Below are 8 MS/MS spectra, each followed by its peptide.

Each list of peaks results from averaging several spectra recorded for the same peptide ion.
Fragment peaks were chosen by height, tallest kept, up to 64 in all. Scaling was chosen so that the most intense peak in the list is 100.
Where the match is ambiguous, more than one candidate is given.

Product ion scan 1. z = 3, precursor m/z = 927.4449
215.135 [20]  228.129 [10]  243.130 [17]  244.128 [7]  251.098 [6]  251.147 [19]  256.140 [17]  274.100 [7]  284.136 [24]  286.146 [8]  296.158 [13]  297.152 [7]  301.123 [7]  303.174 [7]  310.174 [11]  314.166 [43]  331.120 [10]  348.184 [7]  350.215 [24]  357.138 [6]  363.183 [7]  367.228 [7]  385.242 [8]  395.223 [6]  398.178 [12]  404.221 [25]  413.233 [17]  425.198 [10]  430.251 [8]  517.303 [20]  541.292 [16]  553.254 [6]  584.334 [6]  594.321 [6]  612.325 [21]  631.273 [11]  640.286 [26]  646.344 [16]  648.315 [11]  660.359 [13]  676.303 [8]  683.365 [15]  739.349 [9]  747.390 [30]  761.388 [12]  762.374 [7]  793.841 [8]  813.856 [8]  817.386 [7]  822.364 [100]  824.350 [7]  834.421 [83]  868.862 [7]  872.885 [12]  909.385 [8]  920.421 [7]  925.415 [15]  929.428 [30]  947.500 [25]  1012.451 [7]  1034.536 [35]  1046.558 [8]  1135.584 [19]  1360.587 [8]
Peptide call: APILQ(deam)FDHITPWNSFSDAVSQDYK (prob. 90%)
Elemental formula: C128H182N30O40 | Share of listed intensity explained: 28%
Annotated peaks:
215.135 [20] [unknown]  228.129 [10] [unknown]  243.130 [17] [unknown]  244.128 [7] [unknown]  251.098 [6] [unknown]  251.147 [19] [unknown]  256.140 [17] [unknown]  274.100 [7] [internal SDA]  284.136 [24] [unknown]  286.146 [8] [unknown]  296.158 [13] [unknown]  297.152 [7] [unknown]  301.123 [7] [unknown]  303.174 [7] [unknown]  310.174 [11] [y2]  314.166 [43] [unknown]  331.120 [10] [internal SQD]  348.184 [7] [unknown]  350.215 [24] [unknown]  357.138 [6] [unknown]  363.183 [7] [unknown]  367.228 [7] [unknown]  385.242 [8] [unknown]  395.223 [6] [unknown]  398.178 [12] [internal PWN]  404.221 [25] [unknown]  413.233 [17] [unknown]  425.198 [10] [y3]  430.251 [8] [unknown]  517.303 [20] [unknown]  541.292 [16] [unknown]  553.254 [6] [y4]  584.334 [6] [unknown]  594.321 [6] [unknown]  612.325 [21] [unknown]  631.273 [11] [unknown]  640.286 [26] [y5]  646.344 [16] [unknown]  648.315 [11] [unknown]  660.359 [13] [unknown]  676.303 [8] [unknown]  683.365 [15] [unknown]  739.349 [9] [y6]  747.390 [30] [unknown]  761.388 [12] [unknown]  762.374 [7] [unknown]  793.841 [8] [unknown]  813.856 [8] [y14-NH3^2]  817.386 [7] [unknown]  822.364 [100] [y14^2]  824.350 [7] [unknown]  834.421 [83] [unknown]  868.862 [7] [unknown]  872.885 [12] [y15^2]  909.385 [8] [unknown]  920.421 [7] [y16-H2O^2]  925.415 [15] [y8]  929.428 [30] [y16^2]  947.500 [25] [unknown]  1012.451 [7] [y9]  1034.536 [35] [unknown]  1046.558 [8] [unknown]  1135.584 [19] [unknown]  1360.587 [8] [y12]

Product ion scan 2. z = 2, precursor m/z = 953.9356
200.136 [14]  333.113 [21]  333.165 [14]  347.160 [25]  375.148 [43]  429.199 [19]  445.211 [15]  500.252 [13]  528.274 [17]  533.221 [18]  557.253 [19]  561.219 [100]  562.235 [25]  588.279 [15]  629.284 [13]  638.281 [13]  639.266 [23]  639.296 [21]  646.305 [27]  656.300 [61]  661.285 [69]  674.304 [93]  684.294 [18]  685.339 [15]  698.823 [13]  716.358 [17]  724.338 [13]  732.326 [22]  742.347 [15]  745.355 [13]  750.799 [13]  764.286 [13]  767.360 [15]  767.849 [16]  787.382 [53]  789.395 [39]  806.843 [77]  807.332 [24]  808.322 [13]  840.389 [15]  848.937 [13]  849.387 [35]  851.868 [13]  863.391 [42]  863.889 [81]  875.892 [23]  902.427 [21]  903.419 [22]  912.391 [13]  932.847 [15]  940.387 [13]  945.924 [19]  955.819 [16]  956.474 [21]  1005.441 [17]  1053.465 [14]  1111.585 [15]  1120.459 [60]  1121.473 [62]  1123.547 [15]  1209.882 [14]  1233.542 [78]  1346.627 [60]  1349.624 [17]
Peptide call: ASSEWILDC(cam)IAHGGDIY (prob. 99%)
Elemental formula: C84H123N21O28S | Share of listed intensity explained: 59%
Annotated peaks:
200.136 [14] [unknown]  333.113 [21] [unknown]  333.165 [14] [unknown]  347.160 [25] [unknown]  375.148 [43] [b4]  429.199 [19] [unknown]  445.211 [15] [unknown]  500.252 [13] [unknown]  528.274 [17] [internal WILD]  533.221 [18] [a5]  557.253 [19] [unknown]  561.219 [100] [b5]  562.235 [25] [unknown]  588.279 [15] [unknown]  629.284 [13] [unknown]  638.281 [13] [unknown]  639.266 [23] [unknown]  639.296 [21] [unknown]  646.305 [27] [a6]  656.300 [61] [b6-H2O]  661.285 [69] [y6]  674.304 [93] [b6]  684.294 [18] [unknown]  685.339 [15] [unknown]  698.823 [13] [unknown]  716.358 [17] [unknown]  724.338 [13] [unknown]  732.326 [22] [y7]  742.347 [15] [unknown]  745.355 [13] [unknown]  750.799 [13] [unknown]  764.286 [13] [unknown]  767.360 [15] [unknown]  767.849 [16] [unknown]  787.382 [53] [b7]  789.395 [39] [unknown]  806.843 [77] [b15^2]  807.332 [24] [b15^2 13C]  808.322 [13] [unknown]  840.389 [15] [unknown]  848.937 [13] [unknown]  849.387 [35] [unknown]  851.868 [13] [unknown]  863.391 [42] [b16^2]  863.889 [81] [b16^2 13C]  875.892 [23] [unknown]  902.427 [21] [b8]  903.419 [22] [b8 13C]  912.391 [13] [unknown]  932.847 [15] [unknown]  940.387 [13] [unknown]  945.924 [19] [unknown]  955.819 [16] [unknown]  956.474 [21] [unknown]  1005.441 [17] [y9]  1053.465 [14] [unknown]  1111.585 [15] [unknown]  1120.459 [60] [y10]  1121.473 [62] [y10 13C]  1123.547 [15] [unknown]  1209.882 [14] [unknown]  1233.542 [78] [y11]  1346.627 [60] [y12]  1349.624 [17] [unknown]

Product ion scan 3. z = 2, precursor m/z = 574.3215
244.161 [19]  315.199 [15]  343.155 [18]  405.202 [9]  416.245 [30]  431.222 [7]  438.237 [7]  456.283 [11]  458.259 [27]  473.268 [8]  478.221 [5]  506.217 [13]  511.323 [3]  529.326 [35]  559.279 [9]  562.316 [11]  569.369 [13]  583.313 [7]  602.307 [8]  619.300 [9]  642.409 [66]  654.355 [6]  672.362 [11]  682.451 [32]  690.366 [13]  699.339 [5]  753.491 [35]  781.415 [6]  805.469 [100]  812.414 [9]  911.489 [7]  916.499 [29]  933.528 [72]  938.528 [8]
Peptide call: DVQYLLTAPK (prob. 99%)
Elemental formula: C53H86N12O16 | Share of listed intensity explained: 67%
Annotated peaks:
244.161 [19] [y2]  315.199 [15] [y3]  343.155 [18] [b3]  405.202 [9] [internal QYL]  416.245 [30] [y4]  431.222 [7] [unknown]  438.237 [7] [unknown]  456.283 [11] [unknown]  458.259 [27] [y8-H2O^2]  473.268 [8] [unknown]  478.221 [5] [a4]  506.217 [13] [b4]  511.323 [3] [unknown]  529.326 [35] [y5]  559.279 [9] [unknown]  562.316 [11] [unknown]  569.369 [13] [unknown]  583.313 [7] [unknown]  602.307 [8] [unknown]  619.300 [9] [b5]  642.409 [66] [y6]  654.355 [6] [unknown]  672.362 [11] [unknown]  682.451 [32] [unknown]  690.366 [13] [unknown]  699.339 [5] [unknown]  753.491 [35] [unknown]  781.415 [6] [unknown]  805.469 [100] [y7]  812.414 [9] [unknown]  911.489 [7] [unknown]  916.499 [29] [y8-NH3]  933.528 [72] [y8]  938.528 [8] [unknown]

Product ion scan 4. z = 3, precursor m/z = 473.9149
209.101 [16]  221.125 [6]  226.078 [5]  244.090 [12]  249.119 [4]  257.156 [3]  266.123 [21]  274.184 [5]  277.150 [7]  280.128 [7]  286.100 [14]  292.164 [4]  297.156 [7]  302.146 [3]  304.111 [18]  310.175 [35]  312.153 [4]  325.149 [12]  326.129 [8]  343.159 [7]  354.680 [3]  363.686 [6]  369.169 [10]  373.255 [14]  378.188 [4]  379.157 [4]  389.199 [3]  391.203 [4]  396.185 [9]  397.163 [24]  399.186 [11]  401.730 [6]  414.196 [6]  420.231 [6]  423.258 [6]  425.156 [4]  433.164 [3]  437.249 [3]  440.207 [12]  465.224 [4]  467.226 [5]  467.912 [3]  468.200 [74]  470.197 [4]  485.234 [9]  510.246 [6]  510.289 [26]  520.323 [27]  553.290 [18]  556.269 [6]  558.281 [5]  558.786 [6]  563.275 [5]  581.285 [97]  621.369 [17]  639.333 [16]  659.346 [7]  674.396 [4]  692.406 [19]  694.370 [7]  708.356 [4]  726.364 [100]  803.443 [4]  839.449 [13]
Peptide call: AHGMALISESIYK (prob. 99%)
Elemental formula: C63H102N16O19S | Share of listed intensity explained: 68%
Annotated peaks:
209.101 [16] [b2]  221.125 [6] [unknown]  226.078 [5] [unknown]  244.090 [12] [unknown]  249.119 [4] [unknown]  257.156 [3] [unknown]  266.123 [21] [b3]  274.184 [5] [unknown]  277.150 [7] [internal IY]  280.128 [7] [unknown]  286.100 [14] [internal SES-H2O]  292.164 [4] [y2-H2O]  297.156 [7] [unknown]  302.146 [3] [unknown]  304.111 [18] [internal SES]  310.175 [35] [y2]  312.153 [4] [unknown]  325.149 [12] [unknown]  326.129 [8] [internal HGM]  343.159 [7] [unknown]  354.680 [3] [y6-H2O^2]  363.686 [6] [y6^2]  369.169 [10] [a4]  373.255 [14] [unknown]  378.188 [4] [unknown]  379.157 [4] [b4-H2O]  389.199 [3] [unknown]  391.203 [4] [b8^2]  396.185 [9] [unknown]  397.163 [24] [b4]  399.186 [11] [unknown]  401.730 [6] [unknown]  414.196 [6] [unknown]  420.231 [6] [y7^2]  423.258 [6] [y3]  425.156 [4] [unknown]  433.164 [3] [unknown]  437.249 [3] [unknown]  440.207 [12] [a5]  465.224 [4] [unknown]  467.226 [5] [unknown]  467.912 [3] [prec-H2O^3]  468.200 [74] [b5]  470.197 [4] [unknown]  485.234 [9] [unknown]  510.246 [6] [unknown]  510.289 [26] [y4]  520.323 [27] [unknown]  553.290 [18] [a6]  556.269 [6] [unknown]  558.281 [5] [unknown]  558.786 [6] [unknown]  563.275 [5] [b6-H2O]  581.285 [97] [b6]  621.369 [17] [unknown]  639.333 [16] [y5]  659.346 [7] [unknown]  674.396 [4] [unknown]  692.406 [19] [unknown]  694.370 [7] [b7]  708.356 [4] [y6-H2O]  726.364 [100] [y6]  803.443 [4] [unknown]  839.449 [13] [y7]

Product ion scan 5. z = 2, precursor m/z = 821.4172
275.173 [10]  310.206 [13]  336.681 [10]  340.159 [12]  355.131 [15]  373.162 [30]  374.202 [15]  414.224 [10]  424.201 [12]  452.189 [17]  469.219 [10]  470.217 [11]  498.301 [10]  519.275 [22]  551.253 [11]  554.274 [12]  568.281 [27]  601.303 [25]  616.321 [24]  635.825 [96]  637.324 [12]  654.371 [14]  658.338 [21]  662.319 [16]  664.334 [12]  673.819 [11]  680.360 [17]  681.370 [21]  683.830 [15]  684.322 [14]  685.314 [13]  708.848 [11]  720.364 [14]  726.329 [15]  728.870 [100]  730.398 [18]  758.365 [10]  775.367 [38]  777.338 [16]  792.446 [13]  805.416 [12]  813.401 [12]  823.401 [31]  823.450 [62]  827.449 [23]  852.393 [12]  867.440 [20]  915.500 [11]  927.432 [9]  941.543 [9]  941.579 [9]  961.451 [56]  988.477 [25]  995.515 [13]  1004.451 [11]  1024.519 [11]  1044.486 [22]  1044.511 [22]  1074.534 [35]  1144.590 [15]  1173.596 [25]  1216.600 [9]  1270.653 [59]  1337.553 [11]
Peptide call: ANWPVLWQEEIEK (prob. 99%)
Elemental formula: C77H112N18O22 | Share of listed intensity explained: 44%
Annotated peaks:
275.173 [10] [unknown]  310.206 [13] [internal PVL]  336.681 [10] [unknown]  340.159 [12] [unknown]  355.131 [15] [b3-NH3]  373.162 [30] [unknown]  374.202 [15] [unknown]  414.224 [10] [unknown]  424.201 [12] [unknown]  452.189 [17] [b4-NH3]  469.219 [10] [b4]  470.217 [11] [unknown]  498.301 [10] [unknown]  519.275 [22] [unknown]  551.253 [11] [b5-NH3]  554.274 [12] [unknown]  568.281 [27] [b5]  601.303 [25] [unknown]  616.321 [24] [unknown]  635.825 [96] [y10^2]  637.324 [12] [unknown]  654.371 [14] [unknown]  658.338 [21] [unknown]  662.319 [16] [unknown]  664.334 [12] [b6-NH3]  673.819 [11] [unknown]  680.360 [17] [unknown]  681.370 [21] [b6]  683.830 [15] [unknown]  684.322 [14] [unknown]  685.314 [13] [unknown]  708.848 [11] [unknown]  720.364 [14] [y11-NH3^2]  726.329 [15] [unknown]  728.870 [100] [y11^2]  730.398 [18] [unknown]  758.365 [10] [unknown]  775.367 [38] [y6]  777.338 [16] [unknown]  792.446 [13] [unknown]  805.416 [12] [unknown]  813.401 [12] [unknown]  823.401 [31] [unknown]  823.450 [62] [unknown]  827.449 [23] [unknown]  852.393 [12] [unknown]  867.440 [20] [b7]  915.500 [11] [unknown]  927.432 [9] [unknown]  941.543 [9] [unknown]  941.579 [9] [unknown]  961.451 [56] [y7]  988.477 [25] [unknown]  995.515 [13] [b8]  1004.451 [11] [unknown]  1024.519 [11] [unknown]  1044.486 [22] [unknown]  1044.511 [22] [unknown]  1074.534 [35] [y8]  1144.590 [15] [unknown]  1173.596 [25] [y9]  1216.600 [9] [unknown]  1270.653 [59] [y10]  1337.553 [11] [unknown]

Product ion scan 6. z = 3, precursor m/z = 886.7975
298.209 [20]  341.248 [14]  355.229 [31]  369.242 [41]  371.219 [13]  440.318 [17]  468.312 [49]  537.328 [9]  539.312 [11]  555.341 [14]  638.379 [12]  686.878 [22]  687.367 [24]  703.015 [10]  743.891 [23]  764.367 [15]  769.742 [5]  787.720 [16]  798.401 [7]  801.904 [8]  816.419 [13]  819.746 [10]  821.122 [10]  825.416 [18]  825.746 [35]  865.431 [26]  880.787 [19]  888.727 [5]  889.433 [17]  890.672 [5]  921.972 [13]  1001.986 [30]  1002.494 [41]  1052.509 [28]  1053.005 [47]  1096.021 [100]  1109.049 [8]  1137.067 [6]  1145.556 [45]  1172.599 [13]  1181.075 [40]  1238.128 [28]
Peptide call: ALLAVSTC(cam)LQDNPRPDTHNIPIGR (prob. 90%)
Elemental formula: C113H188N36O36S | Share of listed intensity explained: 80%
Annotated peaks:
298.209 [20] [b3]  341.248 [14] [a4]  355.229 [31] [unknown]  369.242 [41] [b4]  371.219 [13] [internal LAVS]  440.318 [17] [a5]  468.312 [49] [b5]  537.328 [9] [b6-H2O]  539.312 [11] [unknown]  555.341 [14] [b6]  638.379 [12] [b7-H2O]  686.878 [22] [y12^2]  687.367 [24] [unknown]  703.015 [10] [unknown]  743.891 [23] [y13^2]  764.367 [15] [unknown]  769.742 [5] [unknown]  787.720 [16] [y21^3]  798.401 [7] [b8-H2O]  801.904 [8] [unknown]  816.419 [13] [b8]  819.746 [10] [unknown]  821.122 [10] [unknown]  825.416 [18] [y22^3]  825.746 [35] [y22^3 13C]  865.431 [26] [y15^2]  880.787 [19] [prec-H2O^3]  888.727 [5] [unknown]  889.433 [17] [unknown]  890.672 [5] [unknown]  921.972 [13] [y16^2]  1001.986 [30] [y17^2]  1002.494 [41] [y17^2 13C]  1052.509 [28] [b19^2]  1053.005 [47] [b19^2 13C]  1096.021 [100] [y19^2]  1109.049 [8] [b20^2]  1137.067 [6] [unknown]  1145.556 [45] [y20^2]  1172.599 [13] [b11]  1181.075 [40] [y21^2]  1238.128 [28] [unknown]

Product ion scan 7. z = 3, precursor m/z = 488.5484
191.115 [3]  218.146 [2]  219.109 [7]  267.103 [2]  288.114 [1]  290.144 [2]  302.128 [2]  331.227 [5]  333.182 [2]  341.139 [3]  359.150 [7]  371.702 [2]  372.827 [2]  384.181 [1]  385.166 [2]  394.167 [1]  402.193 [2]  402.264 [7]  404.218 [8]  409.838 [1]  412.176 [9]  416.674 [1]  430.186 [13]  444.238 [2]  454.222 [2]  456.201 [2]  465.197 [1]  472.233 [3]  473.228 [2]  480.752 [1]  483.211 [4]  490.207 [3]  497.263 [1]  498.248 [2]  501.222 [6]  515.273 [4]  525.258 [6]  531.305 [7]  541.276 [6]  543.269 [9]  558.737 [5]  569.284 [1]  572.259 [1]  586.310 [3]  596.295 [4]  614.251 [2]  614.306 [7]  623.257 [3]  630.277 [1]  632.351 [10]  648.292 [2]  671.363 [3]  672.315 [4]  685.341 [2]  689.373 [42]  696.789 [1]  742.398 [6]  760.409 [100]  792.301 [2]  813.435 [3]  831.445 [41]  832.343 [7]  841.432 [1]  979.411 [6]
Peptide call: AFEHFC(cam)MHAASR (prob. 99%)
Elemental formula: C63H90N20O17S2 | Share of listed intensity explained: 15%
Annotated peaks:
191.115 [3] [a2]  218.146 [2] [unknown]  219.109 [7] [b2]  267.103 [2] [unknown]  288.114 [1] [unknown]  290.144 [2] [unknown]  302.128 [2] [unknown]  331.227 [5] [unknown]  333.182 [2] [y3]  341.139 [3] [unknown]  359.150 [7] [unknown]  371.702 [2] [unknown]  372.827 [2] [y9^3]  384.181 [1] [unknown]  385.166 [2] [unknown]  394.167 [1] [unknown]  402.193 [2] [unknown]  402.264 [7] [unknown]  404.218 [8] [y4]  409.838 [1] [unknown]  412.176 [9] [unknown]  416.674 [1] [y7^2]  430.186 [13] [unknown]  444.238 [2] [unknown]  454.222 [2] [unknown]  456.201 [2] [unknown]  465.197 [1] [unknown]  472.233 [3] [unknown]  473.228 [2] [unknown]  480.752 [1] [unknown]  483.211 [4] [unknown]  490.207 [3] [y8^2]  497.263 [1] [unknown]  498.248 [2] [unknown]  501.222 [6] [unknown]  515.273 [4] [unknown]  525.258 [6] [unknown]  531.305 [7] [unknown]  541.276 [6] [y5]  543.269 [9] [unknown]  558.737 [5] [y9^2]  569.284 [1] [unknown]  572.259 [1] [unknown]  586.310 [3] [unknown]  596.295 [4] [unknown]  614.251 [2] [unknown]  614.306 [7] [unknown]  623.257 [3] [y10^2]  630.277 [1] [unknown]  632.351 [10] [unknown]  648.292 [2] [unknown]  671.363 [3] [unknown]  672.315 [4] [y6]  685.341 [2] [unknown]  689.373 [42] [unknown]  696.789 [1] [y11^2]  742.398 [6] [unknown]  760.409 [100] [unknown]  792.301 [2] [b6]  813.435 [3] [unknown]  831.445 [41] [unknown]  832.343 [7] [y7]  841.432 [1] [unknown]  979.411 [6] [y8]

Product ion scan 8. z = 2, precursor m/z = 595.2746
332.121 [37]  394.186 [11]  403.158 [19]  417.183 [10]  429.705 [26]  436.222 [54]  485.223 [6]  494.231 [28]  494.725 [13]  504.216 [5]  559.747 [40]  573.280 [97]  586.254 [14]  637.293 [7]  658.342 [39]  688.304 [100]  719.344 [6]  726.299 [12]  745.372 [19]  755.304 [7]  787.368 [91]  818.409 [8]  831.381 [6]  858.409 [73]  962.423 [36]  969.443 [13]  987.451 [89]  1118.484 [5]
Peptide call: AMEAVDHFGGR (prob. 99%)
Elemental formula: C50H76N16O16S | Share of listed intensity explained: 82%
Annotated peaks:
332.121 [37] [b3]  394.186 [11] [y7^2]  403.158 [19] [b4]  417.183 [10] [unknown]  429.705 [26] [y8^2]  436.222 [54] [y4]  485.223 [6] [y9-H2O^2]  494.231 [28] [y9^2]  494.725 [13] [y9^2 13C]  504.216 [5] [unknown]  559.747 [40] [y10^2]  573.280 [97] [y5]  586.254 [14] [prec-H2O^2]  637.293 [7] [unknown]  658.342 [39] [unknown]  688.304 [100] [y6]  719.344 [6] [unknown]  726.299 [12] [unknown]  745.372 [19] [unknown]  755.304 [7] [unknown]  787.368 [91] [y7]  818.409 [8] [unknown]  831.381 [6] [unknown]  858.409 [73] [y8]  962.423 [36] [unknown]  969.443 [13] [y9-H2O]  987.451 [89] [y9]  1118.484 [5] [y10]

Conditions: The sample was taken from Zea mays. The fragments were produced by CID.